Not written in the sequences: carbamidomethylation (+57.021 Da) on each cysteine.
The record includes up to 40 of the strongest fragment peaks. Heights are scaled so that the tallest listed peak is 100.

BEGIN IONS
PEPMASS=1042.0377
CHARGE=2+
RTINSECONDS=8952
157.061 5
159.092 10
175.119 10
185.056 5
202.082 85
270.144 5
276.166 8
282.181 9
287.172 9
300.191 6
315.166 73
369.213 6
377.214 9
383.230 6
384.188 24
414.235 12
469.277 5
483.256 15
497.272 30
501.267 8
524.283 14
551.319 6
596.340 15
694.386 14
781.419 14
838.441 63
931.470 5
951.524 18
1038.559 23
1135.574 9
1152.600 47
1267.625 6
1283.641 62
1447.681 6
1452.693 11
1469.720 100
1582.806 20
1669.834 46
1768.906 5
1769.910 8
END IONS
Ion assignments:
| m/z | ion |
|---|---|
| 159.092 | imm. W |
| 175.119 | y1+ |
| 185.056 | b2-NH3+ |
| 202.082 | b2+ |
| 276.166 | y2+ |
| 282.181 | internal-LVS-H2O |
| 287.172 | a3+ |
| 300.191 | internal-LVS |
| 315.166 | b3+ |
| 377.214 | y3+ |
| 414.235 | b4+ |
| 483.256 | b5-H2O+ |
| 501.267 | b5+ |
| 524.283 | y4+ |
| 596.340 | b6-H2O+ |
| 694.386 | y6+ |
| 781.419 | y7+ |
| 838.441 | y8+ |
| 931.470 | b8+ |
| 951.524 | y9+ |
| 1038.559 | y10+ |
| 1135.574 | y11-NH3+ |
| 1152.600 | y11+ |
| 1283.641 | y12+ |
| 1452.693 | y13-NH3+ |
| 1469.720 | y13+ |
| 1582.806 | y14+ |
| 1669.834 | y15+ |
| 1768.906 | y16+ |
| 1769.910 | y16+ isotope |
Best match: SNLVSIWMNSIGSGLFTTR (prob. 99%)
Elemental formula: C92H147N25O28S
Theoretical neutral mass: 2082.0568 Da
Mass error: +1.9 ppm
Share of listed intensity explained: 88%
Cleavages seen: 16 of 18
Protein's organism: Dicentrarchus labrax
Residues whose order the peaks leave open: S1-N2, G14-L15

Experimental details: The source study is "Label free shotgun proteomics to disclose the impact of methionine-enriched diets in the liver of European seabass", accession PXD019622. The sample was obtained from Dicentrarchus labrax. Conditions of this sample: material: liver; time: 85 days of feeding. enzyme=trypsin. Measured on Q Exactive.